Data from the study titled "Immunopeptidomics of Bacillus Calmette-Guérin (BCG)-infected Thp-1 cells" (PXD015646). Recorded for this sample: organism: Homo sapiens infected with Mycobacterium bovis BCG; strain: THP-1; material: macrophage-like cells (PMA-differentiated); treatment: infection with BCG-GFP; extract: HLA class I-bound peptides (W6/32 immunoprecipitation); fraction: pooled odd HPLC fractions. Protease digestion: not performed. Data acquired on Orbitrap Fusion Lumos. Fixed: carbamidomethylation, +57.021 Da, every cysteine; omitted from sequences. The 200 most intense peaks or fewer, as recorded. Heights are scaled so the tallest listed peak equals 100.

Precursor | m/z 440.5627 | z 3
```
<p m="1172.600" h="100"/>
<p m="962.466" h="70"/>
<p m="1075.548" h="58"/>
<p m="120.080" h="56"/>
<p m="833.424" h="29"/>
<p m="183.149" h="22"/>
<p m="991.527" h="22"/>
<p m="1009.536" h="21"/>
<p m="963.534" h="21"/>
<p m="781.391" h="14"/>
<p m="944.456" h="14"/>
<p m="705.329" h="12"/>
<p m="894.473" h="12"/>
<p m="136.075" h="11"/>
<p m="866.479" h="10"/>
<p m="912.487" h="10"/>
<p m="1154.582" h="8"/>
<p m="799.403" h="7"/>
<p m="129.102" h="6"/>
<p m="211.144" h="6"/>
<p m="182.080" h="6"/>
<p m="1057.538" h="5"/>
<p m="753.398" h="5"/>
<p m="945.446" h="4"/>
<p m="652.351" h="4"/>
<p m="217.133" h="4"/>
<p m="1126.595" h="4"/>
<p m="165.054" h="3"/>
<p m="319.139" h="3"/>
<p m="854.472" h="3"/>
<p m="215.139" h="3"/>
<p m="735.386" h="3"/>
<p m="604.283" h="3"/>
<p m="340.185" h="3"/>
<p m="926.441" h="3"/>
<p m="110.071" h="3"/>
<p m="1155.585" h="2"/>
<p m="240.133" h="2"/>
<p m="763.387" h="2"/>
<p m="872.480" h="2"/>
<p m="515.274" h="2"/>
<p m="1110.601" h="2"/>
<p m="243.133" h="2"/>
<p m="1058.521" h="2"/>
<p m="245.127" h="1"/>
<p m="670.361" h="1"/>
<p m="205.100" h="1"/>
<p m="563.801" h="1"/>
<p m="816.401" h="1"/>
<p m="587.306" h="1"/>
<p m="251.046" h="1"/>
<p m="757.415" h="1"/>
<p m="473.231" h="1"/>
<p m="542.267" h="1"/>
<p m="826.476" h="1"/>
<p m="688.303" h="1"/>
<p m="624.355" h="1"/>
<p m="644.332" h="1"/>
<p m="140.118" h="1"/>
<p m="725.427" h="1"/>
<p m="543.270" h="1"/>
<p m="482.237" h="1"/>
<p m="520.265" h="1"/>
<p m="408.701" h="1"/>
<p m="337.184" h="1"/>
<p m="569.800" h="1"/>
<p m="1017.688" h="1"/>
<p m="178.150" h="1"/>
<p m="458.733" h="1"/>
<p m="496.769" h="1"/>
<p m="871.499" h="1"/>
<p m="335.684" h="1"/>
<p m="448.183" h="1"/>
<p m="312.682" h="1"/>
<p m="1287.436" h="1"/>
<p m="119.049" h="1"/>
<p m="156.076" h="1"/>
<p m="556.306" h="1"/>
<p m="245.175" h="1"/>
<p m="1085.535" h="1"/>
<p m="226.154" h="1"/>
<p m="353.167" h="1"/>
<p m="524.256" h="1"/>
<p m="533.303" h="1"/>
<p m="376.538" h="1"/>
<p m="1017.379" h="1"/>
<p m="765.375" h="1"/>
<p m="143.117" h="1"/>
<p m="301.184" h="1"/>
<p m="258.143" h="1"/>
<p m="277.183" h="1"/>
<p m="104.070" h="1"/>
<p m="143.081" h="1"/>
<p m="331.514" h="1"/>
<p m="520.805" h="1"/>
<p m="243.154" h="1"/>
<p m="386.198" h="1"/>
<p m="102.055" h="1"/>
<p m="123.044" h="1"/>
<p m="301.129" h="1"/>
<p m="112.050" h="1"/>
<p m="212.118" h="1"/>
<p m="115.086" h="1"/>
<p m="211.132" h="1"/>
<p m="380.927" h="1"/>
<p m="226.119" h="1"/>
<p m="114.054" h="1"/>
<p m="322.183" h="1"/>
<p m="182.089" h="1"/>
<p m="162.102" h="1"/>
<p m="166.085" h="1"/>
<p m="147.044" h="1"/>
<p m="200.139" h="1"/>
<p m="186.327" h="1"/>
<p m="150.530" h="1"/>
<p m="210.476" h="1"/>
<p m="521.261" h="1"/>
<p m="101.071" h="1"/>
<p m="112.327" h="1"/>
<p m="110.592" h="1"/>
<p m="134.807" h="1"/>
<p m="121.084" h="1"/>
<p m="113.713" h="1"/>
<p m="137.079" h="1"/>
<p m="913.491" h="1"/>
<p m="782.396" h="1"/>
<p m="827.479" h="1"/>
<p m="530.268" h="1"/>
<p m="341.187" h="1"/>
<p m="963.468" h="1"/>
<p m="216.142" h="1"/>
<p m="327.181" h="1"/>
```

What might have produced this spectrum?
FPIEKTREHY
Reliability: 99%

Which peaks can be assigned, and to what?
102.055 -> imm E | 110.071 -> imm H | 120.080 -> imm F | 121.084 -> imm F 13C | 136.075 -> imm Y | 137.079 -> imm Y 13C | 182.080 -> y1 | 183.149 -> internal PI-CO | 211.144 -> internal PI | 215.139 -> internal IE-CO | 216.142 -> internal IE-CO 13C | 217.133 -> a2 | 240.133 -> internal EK-H2O | 243.133 -> internal IE | 245.127 -> b2 | 258.143 -> internal EK | 301.129 -> y2-H2O | 319.139 -> y2 | 340.185 -> internal PIE | 341.187 -> internal PIE 13C | 353.167 -> y5^2 | 408.701 -> y6-NH3^2 | 448.183 -> y3 | 524.256 -> internal TREH | 569.800 -> b9^2 | 604.283 -> y4 | 688.303 -> y5-NH3 | 705.329 -> y5 | 725.427 -> internal PIEKTR | 816.401 -> y6-NH3 | 833.424 -> y6 | 944.456 -> y7-H2O | 945.446 -> y7-NH3 | 962.466 -> y7 | 963.468 -> y7 13C | 1057.538 -> y8-H2O | 1058.521 -> y8-NH3 | 1075.548 -> y8 | 1154.582 -> y9-H2O | 1155.585 -> y9-H2O 13C | 1172.600 -> y9

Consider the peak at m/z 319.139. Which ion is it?
m/z 319.139 = y2; the last 2 residues (HY), charge 1+.

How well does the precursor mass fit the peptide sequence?
Taking 440.5629 as the calculated m/z, the error equals -0.5 ppm.